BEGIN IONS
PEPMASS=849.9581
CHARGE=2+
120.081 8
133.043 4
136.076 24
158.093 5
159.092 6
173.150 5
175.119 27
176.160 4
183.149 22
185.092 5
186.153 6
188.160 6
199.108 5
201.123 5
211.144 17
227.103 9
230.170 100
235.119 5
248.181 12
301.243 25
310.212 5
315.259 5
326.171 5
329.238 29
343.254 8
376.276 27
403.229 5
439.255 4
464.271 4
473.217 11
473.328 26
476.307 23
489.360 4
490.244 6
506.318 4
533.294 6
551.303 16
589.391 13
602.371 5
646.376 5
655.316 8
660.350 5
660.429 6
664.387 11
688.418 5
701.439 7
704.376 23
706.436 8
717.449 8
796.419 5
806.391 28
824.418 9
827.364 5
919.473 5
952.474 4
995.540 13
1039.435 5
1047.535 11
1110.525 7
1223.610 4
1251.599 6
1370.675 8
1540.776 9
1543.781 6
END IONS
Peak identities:
* 175.119 = y1 +R
* 490.244 = y4 +PSM
* 704.376 = y6 +LT
* 1110.525 = y10
* 1223.610 = y11 +L
* 1370.675 = y12 +F
* 329.238 = b1 +[TMT6plex]-V
* 476.307 = b2 +F
* 589.391 = b3 +L
* 660.429 = b4 +A
* 717.449 = b5 +G
* 995.540 = b7 +YD
* 158.093 = y1-NH3
* 473.217 = y4-NH3
* 301.243 = a1
* 120.081 = F immonium
* 136.076 = Y immonium
* 230.170 = intact tag
Peptide: [TMT6plex]-VFLAGYDLTPSMR
Conf.: 0.99
Mods: a TMT 6/10/11-plex tag on the N-terminus
Molecular formula: C75[13C]4H124N17[15N]O21S
Calculated mass: 1697.9014 Da
Matched intensity: 48%
Cleavages seen: 8 of 12
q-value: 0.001
Neutral mass: 1697.902 Da

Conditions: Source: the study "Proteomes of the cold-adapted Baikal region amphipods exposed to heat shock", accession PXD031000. The study compares the proteome response to acute heat shock in three amphipod species, two cold-adapted endemics and one widespread Holarctic species. Animals acclimated at 6 °C were exposed to 24.6 °C or kept at 6 °C for 24 h, with additional pre-exposure controls and a pooled reference, multiplexed by TMT 10-plex labelling. Digested with trypsin. For these measurements the instrument was Q Exactive. Charge deconvolution was applied to those fragments whose charge was readable.